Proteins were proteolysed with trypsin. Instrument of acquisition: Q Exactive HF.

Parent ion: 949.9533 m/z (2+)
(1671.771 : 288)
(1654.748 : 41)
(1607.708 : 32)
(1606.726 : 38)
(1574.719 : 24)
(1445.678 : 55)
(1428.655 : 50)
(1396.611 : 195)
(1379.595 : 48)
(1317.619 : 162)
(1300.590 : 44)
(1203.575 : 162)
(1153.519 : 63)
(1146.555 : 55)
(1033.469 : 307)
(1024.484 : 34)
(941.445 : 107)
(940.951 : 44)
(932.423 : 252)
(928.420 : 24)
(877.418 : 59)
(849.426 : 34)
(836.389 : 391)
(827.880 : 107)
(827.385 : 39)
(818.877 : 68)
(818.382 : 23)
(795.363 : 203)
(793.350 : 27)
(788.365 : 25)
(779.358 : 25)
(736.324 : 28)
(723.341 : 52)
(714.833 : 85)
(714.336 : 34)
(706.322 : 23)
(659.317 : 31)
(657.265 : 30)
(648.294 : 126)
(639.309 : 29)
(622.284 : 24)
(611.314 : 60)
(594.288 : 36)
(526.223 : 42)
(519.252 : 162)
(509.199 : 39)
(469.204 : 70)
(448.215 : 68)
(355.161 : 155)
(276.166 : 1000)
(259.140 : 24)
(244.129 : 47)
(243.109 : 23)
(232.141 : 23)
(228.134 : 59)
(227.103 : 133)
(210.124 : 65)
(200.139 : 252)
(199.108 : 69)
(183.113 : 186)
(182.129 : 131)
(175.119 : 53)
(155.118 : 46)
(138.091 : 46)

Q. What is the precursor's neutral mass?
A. 1897.892 Da, found by subtracting 1.00728 from the m/z and multiplying the difference by 2.

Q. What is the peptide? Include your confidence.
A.
* QVPEQNGLTHFEAGDTR - 0.99

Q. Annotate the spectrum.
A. [(175.119, "y1+"), (276.166, "y2+"), (448.215, "y4+"), (519.252, "y5+"), (648.294, "y6+"), (795.363, "y7+"), (932.423, "y8+"), (1033.469, "y9+"), (1146.555, "y10+"), (1203.575, "y11+"), (1317.619, "y12+"), (659.317, "y12++"), (1445.678, "y13+"), (723.341, "y13++"), (1574.719, "y14+"), (1671.771, "y15+"), (836.389, "y15++"), (228.134, "b2+"), (259.140, "y2-NH3+"), (1300.590, "y12-NH3+"), (1428.655, "y13-NH3+"), (714.336, "y13-H2O++"), (714.833, "y13-NH3++"), (1654.748, "y15-NH3+"), (827.385, "y15-H2O++"), (827.880, "y15-NH3++"), (877.418, "y16-NH3++"), (210.124, "b2-H2O+"), (736.324, "b7-NH3+"), (1606.726, "b15-NH3+"), (200.139, "a2+"), (940.951, "precursor-H2O++"), (941.445, "precursor-NH3++"), (199.108, "int PE-CO"), (227.103, "int PE"), (243.109, "int QN"), (355.161, "int PEQ"), (469.204, "int PEQN"), (526.223, "int PEQNG"), (639.309, "int PEQNGL")]

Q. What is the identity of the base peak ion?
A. m/z 276.166 is due to y2+, that is, the last 2 residues (TR), charge 1+.